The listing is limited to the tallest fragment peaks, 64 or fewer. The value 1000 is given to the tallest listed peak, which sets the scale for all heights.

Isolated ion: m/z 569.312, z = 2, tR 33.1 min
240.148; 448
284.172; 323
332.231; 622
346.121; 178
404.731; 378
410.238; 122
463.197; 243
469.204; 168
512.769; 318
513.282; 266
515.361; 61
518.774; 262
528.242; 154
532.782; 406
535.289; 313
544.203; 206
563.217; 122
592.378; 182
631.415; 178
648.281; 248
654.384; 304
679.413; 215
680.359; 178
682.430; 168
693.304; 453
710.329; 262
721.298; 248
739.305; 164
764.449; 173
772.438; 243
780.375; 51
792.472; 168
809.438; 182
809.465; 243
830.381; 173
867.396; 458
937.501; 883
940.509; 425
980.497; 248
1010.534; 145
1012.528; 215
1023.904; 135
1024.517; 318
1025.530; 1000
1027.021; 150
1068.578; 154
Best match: ISEESFLKGK - very high
Formula: C51H84N12O17
Calculated monoisotopic mass: 1136.6077 Da
Intensity explained: 28%
Cleavages seen: 7 of 9
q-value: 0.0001
Taxon: Flavobacterium johnsoniae
Measured neutral mass: 1136.609 Da
Assignments: y3 at 332.231, y5 at 592.378, y6 at 679.413, y7^2 at 404.731, y8 at 937.501, y9 at 1024.517, y9^2 at 512.769, b6 at 693.304, internal SEE at 346.121

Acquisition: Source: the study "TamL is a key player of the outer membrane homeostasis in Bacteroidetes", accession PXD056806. The sample under study is from Flavobacterium johnsoniae. Experimental condition: medium: CYE medium. enzyme=trypsin. Run on timsTOF Pro.